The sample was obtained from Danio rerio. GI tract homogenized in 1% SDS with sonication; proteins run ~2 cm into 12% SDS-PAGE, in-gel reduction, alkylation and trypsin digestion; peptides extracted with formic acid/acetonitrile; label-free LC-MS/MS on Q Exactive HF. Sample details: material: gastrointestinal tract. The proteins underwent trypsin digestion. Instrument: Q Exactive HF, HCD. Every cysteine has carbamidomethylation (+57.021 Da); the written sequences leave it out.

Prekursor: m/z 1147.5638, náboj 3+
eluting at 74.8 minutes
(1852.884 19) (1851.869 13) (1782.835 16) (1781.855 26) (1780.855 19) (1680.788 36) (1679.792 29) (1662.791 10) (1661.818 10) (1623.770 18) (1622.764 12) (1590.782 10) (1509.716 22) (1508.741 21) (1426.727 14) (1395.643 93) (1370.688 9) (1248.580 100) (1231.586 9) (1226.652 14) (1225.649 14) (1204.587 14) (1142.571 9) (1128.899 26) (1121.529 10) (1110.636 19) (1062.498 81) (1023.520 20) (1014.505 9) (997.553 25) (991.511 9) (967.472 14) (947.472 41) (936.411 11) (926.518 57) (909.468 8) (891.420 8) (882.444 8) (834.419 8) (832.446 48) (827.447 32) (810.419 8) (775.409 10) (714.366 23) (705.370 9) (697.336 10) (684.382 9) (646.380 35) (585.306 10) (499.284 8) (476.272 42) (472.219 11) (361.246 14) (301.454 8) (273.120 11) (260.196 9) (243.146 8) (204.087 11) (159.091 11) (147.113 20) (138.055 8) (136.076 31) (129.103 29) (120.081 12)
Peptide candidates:
- KNPM[+15.9949]NLLVALDGSGYATGNLFWDDGEGIDTLK (secure, 99%)
Mods: oxidation on M4
Calculated mass: 3439.6606 Da
Backbone bonds with an ion: 24 of 31
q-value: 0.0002
Measured neutral mass: 3439.670 Da
Ion assignments:
(1852.884 19) [y17 M+1] (1851.869 13) [y17] (1782.835 16) [?] (1781.855 26) [y16 M+1] (1780.855 19) [y16] (1680.788 36) [y15 M+1] (1679.792 29) [y15] (1662.791 10) [y15-NH3] (1661.818 10) [?] (1623.770 18) [y14 M+1] (1622.764 12) [y14] (1590.782 10) [y30-H2O++] (1509.716 22) [?] (1508.741 21) [y13] (1426.727 14) [b14] (1395.643 93) [y12] (1370.688 9) [?] (1248.580 100) [y11] (1231.586 9) [?] (1226.652 14) [b11 M+1] (1225.649 14) [b11] (1204.587 14) [?] (1142.571 9) [?] (1128.899 26) [?] (1121.529 10) [?] (1110.636 19) [b10] (1062.498 81) [y10] (1023.520 20) [b20++] (1014.505 9) [b20-H2O++] (997.553 25) [b9] (991.511 9) [?] (967.472 14) [?] (947.472 41) [y9] (936.411 11) [?] (926.518 57) [b8] (909.468 8) [?] (891.420 8) [?] (882.444 8) [?] (834.419 8) [?] (832.446 48) [y8] (827.447 32) [b7] (810.419 8) [b7-NH3] (775.409 10) [y7] (714.366 23) [b6] (705.370 9) [b14-NH3++] (697.336 10) [b6-NH3] (684.382 9) [?] (646.380 35) [y6] (585.306 10) [int PM[+15.9949]NLL] (499.284 8) [b9++] (476.272 42) [y4] (472.219 11) [?] (361.246 14) [y3] (301.454 8) [?] (273.120 11) [int TGN] (260.196 9) [y2] (243.146 8) [b2] (204.087 11) [?] (159.091 11) [W immonium] (147.113 20) [y1] (138.055 8) [?] (136.076 31) [Y immonium] (129.103 29) [y1-H2O] (120.081 12) [F immonium]